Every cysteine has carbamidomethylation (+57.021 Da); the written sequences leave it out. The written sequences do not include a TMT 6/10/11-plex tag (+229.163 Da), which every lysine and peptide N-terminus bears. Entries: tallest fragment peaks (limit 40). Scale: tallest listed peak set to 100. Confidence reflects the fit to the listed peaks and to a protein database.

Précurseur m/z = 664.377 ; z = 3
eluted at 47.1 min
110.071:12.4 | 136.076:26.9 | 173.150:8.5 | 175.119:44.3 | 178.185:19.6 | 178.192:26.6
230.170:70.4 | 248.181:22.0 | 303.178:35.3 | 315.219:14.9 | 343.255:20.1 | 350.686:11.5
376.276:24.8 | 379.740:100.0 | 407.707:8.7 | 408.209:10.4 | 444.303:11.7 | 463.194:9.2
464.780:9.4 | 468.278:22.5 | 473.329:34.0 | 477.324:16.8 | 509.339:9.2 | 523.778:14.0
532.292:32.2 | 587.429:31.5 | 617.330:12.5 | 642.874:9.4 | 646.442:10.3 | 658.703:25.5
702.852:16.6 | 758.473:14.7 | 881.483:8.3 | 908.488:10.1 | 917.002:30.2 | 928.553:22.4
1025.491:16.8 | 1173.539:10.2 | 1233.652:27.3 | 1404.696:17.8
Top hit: KPEDW[Trp->Kynurenin]DERPK 0.90
Modified residues: oxidation to kynurenine on W5 | Monoisotopic mass: 1990.1092 Da | Matched intensity: 53% | Cleavages seen: 6 of 9 | Taxon: Homo sapiens | Precursor neutral mass: 1990.109 Da | Order not shown by the fragments: P2-D4, W5-D6
Assignments: 379.740 y4++, 230.170 whole tag, 473.329 y2, 532.292 y6++, 587.429 b1, 1233.652 b6, 658.703 precursor-NH3+++, 376.276 y1, 928.553 b4, 1404.696 y9, 702.852 y9++, 315.219 y3++, 758.473 y4, 523.778 y6-NH3++, 617.330 b6++, 464.780 b4++

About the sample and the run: Sampled organism(s): Homo sapiens. The digesting enzyme was trypsin. The fragmentation method was HCD, and the measurements were made on Q Exactive.